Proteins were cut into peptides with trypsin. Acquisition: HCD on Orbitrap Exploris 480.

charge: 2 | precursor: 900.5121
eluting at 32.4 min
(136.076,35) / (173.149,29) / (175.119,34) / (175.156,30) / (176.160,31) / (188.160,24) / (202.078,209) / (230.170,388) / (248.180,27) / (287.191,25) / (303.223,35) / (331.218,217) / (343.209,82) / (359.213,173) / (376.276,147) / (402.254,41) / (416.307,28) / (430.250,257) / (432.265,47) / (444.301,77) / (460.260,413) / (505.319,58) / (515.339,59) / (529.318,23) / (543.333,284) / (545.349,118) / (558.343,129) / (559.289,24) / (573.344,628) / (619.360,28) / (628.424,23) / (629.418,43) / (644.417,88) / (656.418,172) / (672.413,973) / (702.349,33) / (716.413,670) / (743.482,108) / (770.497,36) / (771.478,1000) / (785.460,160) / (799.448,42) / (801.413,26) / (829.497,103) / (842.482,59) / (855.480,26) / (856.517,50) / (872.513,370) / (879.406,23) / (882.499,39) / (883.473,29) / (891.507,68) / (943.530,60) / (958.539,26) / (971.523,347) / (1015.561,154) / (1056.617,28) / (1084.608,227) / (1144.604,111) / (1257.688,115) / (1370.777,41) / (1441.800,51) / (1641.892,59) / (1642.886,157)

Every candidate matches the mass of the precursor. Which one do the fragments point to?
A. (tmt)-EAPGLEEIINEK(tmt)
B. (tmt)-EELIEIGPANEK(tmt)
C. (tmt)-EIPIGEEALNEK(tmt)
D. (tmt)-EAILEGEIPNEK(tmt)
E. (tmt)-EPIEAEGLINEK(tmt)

(tmt)-EAILEGEIPNEK(tmt), labeled D. b and y ions matched to peaks: 7 for A, 5 for B, 5 for C, 19 for D and 5 for E.

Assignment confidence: 99%
Explained peaks: 376.276 y1 +K(tmt), 505.319 y2 +E, 619.360 y3 +N, 716.413 y4 +P, 829.497 y5 +I, 958.539 y6 +E, 1015.561 y7 +G, 1144.604 y8 +E, 1257.688 y9 +L, 1370.777 y10 +I, 1441.800 y11 +A, 359.213 b1 +(tmt)-E, 430.250 b2 +A, 543.333 b3 +I, 656.418 b4 +L, 785.460 b5 +E, 842.482 b6 +G, 971.523 b7 +E, 1084.608 b8 +I, 331.218 a1, 402.254 a2, 515.339 a3, 628.424 a4, 943.530 a7, 1056.617 a8, 891.507 parent-H2O 2+, 230.170 cleaved tag